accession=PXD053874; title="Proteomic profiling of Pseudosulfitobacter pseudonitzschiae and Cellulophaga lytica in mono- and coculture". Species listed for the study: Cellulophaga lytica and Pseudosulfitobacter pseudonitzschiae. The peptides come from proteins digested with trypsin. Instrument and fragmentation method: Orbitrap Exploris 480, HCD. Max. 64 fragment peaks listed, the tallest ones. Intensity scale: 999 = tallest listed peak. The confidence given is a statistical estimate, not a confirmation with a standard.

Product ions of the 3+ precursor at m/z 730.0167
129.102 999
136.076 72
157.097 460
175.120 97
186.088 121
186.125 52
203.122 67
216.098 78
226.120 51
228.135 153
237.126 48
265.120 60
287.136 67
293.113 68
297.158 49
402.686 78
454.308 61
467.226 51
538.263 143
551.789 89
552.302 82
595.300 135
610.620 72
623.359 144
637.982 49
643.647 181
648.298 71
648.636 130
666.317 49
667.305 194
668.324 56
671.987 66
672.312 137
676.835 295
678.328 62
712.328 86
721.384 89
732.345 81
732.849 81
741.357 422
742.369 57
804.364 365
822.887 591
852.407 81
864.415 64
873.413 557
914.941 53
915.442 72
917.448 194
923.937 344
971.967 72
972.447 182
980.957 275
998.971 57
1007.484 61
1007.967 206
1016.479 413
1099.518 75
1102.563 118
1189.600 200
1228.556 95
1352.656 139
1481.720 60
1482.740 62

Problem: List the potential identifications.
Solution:
1) GVANTTYEYSGKIHEAYER - confident, 99%

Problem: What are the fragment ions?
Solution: 129.102 = a2+, 136.076 = immonium Y, 157.097 = b2+, 175.120 = y1+, 186.088 = int. AN, 186.125 = int. GK, 216.098 = int. NT, 228.135 = b3+, 237.126 = int. TY-CO, 265.120 = int. TY, 287.136 = y2-NH3+, 293.113 = int. YE, 402.686 = y6++, 467.226 = y3+, 538.263 = y4+, 551.789 = y9++, 595.300 = y10++, 667.305 = y5+, 668.324 = y11-NH3++, 676.835 = y11++, 732.345 = y12-H2O++, 732.849 = y12-NH3++, 741.357 = y12++, 804.364 = y6+, 822.887 = y13++, 852.407 = b16-H2O++, 864.415 = y14-H2O++, 873.413 = y14++, 917.448 = y7+, 923.937 = y15++, 972.447 = y16-NH3++, 980.957 = y16++, 1007.967 = y17-NH3++, 1016.479 = y17++, 1102.563 = y9+, 1189.600 = y10+, 1352.656 = y11+, 1481.720 = y12+